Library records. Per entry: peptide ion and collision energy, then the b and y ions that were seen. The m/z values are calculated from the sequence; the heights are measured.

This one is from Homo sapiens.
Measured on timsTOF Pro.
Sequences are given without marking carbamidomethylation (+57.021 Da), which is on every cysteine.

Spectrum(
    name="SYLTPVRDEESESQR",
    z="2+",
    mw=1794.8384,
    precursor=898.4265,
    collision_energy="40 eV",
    Mz=np.array([251.103,390.210,606.284,735.327,864.369,932.484,979.396,1061.526,1190.569,1406.643]),
    i=np.array([88,93,83,100,42,88,50,67,45,85]),
    assignment=["b2","y3","y5","y6","y7","b8","y8","b9","b10","b12"]
)

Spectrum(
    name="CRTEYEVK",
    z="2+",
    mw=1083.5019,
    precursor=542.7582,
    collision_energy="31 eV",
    Mz=np.array([317.139,375.224,538.287,547.229,667.330,710.293,839.335,938.404]),
    i=np.array([32,16,8,58,45,42,100,23]),
    assignment=["b2","y3","y4","b4","y5","b5","b6","b7"]
)

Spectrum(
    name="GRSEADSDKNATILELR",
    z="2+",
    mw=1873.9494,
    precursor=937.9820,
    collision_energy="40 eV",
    Mz=np.array([214.130,288.203,616.269,818.328,946.422,1057.636,1060.465,1259.695,1445.759]),
    i=np.array([64,100,14,45,58,65,53,35,36]),
    assignment=["b2","y2","b6","b8","b9","y9","b10","y11","y13"]
)

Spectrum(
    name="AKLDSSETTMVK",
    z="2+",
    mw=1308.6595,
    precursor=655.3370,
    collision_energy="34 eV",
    Mz=np.array([200.139,246.181,313.223,377.222,428.250,478.269,515.282,579.317,602.314,708.360,731.357,795.392,832.405,882.424,933.452,997.451,1064.493,1110.535,1163.561]),
    i=np.array([38,29,49,39,100,27,50,61,34,41,10,10,38,64,31,72,8,78,34]),
    assignment=["b2","y2","b3","y3","b4","y4","b5","y5","b6","y6","b7","y7","b8","y8","b9","y9","b10","y10","b11"]
)

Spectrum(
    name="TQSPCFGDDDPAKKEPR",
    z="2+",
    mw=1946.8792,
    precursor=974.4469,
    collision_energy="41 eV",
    Mz=np.array([272.172,317.146,401.214,529.309,574.229,657.404,721.297,778.319,825.494,893.346,940.521,1008.373,1055.548,1123.400,1227.596]),
    i=np.array([100,38,72,88,18,75,18,48,60,20,72,20,17,60,72]),
    assignment=["y2","b3","y3","y4","b5","y5","b6","b7","y7","b8","y8","b9","y9","b10","y11"]
)

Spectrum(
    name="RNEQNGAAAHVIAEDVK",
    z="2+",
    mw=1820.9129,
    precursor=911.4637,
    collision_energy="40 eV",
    Mz=np.array([361.208,490.251,561.288,674.372,770.354,841.391,910.499,912.428]),
    i=np.array([63,100,90,14,16,42,58,73]),
    assignment=["y3","y4","y5","y6","b7","b8","y8","b9"]
)

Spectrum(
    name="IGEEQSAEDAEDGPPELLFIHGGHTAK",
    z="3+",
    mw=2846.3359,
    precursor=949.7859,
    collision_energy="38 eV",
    Mz=np.array([570.299,707.358,715.326,844.368,1002.495,1030.432,1067.016,1139.529,1146.051]),
    i=np.array([53,96,100,24,96,47,98,67,64]),
    assignment=["y6","y7","b7","b8","y19²⁺","b10","y20²⁺","b21²⁺","y22²⁺"]
)